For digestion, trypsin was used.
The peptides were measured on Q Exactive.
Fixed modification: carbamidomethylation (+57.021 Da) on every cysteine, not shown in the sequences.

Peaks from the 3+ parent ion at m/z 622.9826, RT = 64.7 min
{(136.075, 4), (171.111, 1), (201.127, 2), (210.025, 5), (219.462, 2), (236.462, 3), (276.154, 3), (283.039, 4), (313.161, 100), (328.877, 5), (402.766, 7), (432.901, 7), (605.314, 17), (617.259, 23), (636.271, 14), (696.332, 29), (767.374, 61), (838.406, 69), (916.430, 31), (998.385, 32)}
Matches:
1. QLYDDPIAIAAFAAMEK (highly likely)
Modifications: none | Molecular formula: C85H131N19O26S | Mass error: +1.4 ppm | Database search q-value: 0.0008 | Neutral mass: 1865.926 Da | Order not shown by the fragments: Q1-A8, F12-M15, E16-K17
Explained peaks: 136.075 [immonium Y], 276.154 [y2], 617.259 [b5-H2O], 696.332 [y6], 767.374 [y7], 838.406 [y8], 916.430 [b8]